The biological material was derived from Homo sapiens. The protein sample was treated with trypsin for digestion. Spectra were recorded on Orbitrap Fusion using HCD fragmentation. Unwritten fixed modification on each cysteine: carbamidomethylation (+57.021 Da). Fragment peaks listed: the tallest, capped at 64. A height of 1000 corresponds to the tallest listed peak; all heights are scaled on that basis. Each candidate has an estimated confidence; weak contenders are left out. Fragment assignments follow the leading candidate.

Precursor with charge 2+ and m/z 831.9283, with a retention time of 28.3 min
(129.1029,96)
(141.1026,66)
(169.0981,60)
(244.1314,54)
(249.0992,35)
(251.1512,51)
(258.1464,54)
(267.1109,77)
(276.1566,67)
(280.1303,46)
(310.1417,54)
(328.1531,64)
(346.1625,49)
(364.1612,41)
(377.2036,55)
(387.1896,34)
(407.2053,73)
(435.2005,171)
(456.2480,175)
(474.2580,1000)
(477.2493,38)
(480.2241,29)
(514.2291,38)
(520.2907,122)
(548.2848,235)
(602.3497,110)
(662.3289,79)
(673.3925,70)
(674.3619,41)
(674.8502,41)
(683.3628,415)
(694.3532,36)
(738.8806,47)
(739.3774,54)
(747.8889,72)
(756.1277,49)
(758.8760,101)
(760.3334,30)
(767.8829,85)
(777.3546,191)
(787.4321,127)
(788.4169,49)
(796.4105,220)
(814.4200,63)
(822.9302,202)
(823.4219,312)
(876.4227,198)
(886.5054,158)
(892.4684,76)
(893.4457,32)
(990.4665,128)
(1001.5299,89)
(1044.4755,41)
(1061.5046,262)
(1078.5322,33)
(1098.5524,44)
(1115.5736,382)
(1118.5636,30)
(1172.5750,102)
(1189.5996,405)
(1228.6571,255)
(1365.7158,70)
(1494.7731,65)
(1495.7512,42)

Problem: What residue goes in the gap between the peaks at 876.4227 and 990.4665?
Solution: Gap 114.0438: asparagine (N), residue mass 114.0429.

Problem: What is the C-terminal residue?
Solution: K, lysine.

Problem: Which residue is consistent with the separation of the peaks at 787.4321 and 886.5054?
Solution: The spacing of 99.0733 matches valine (V), whose residue mass is 99.0684.

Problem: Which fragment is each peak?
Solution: y2+ at 276.1566 | y3+ at 377.2036 | y4+ at 474.2580 | y5+ at 602.3497 | y6+ at 673.3925 | y7+ at 787.4321 | y8+ at 886.5054 | y9+ at 1001.5299 | y10+ at 1115.5736 | y11+ at 1228.6571 | y12+ at 1365.7158 | y12++ at 683.3628 | y13+ at 1494.7731 | y13++ at 747.8889 | y14++ at 796.4105 | b2+ at 169.0981 | b4+ at 435.2005 | b5+ at 548.2848 | b6+ at 662.3289 | b7+ at 777.3546 | b8+ at 876.4227 | b9+ at 990.4665 | b10+ at 1061.5046 | b11+ at 1189.5996 | b13++ at 694.3532 | b14++ at 758.8760 | y1-H2O+ at 129.1029 | y2-H2O+ at 258.1464 | y4-H2O+ at 456.2480 | y10-NH3+ at 1098.5524 | y12-H2O++ at 674.3619 | y12-NH3++ at 674.8502 | y13-H2O++ at 738.8806 | y13-NH3++ at 739.3774 | b3-H2O+ at 280.1303 | b7-NH3+ at 760.3334 | b10-NH3+ at 1044.4755 | b11-NH3+ at 1172.5750 | a2+ at 141.1026 | a4+ at 407.2053 | a5+ at 520.2907 | prec-H2O++ at 822.9302 | prec-NH3++ at 823.4219 | internal EH-H2O at 249.0992 | internal HL at 251.1512 | internal EH at 267.1109 | internal PTE-H2O at 310.1417 | internal PTE at 328.1531 | internal PEH at 364.1612 | internal PEHL at 477.2493 | internal HLND at 480.2241

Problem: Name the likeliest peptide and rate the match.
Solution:
1. APEHLNDVNAKPTEK 0.99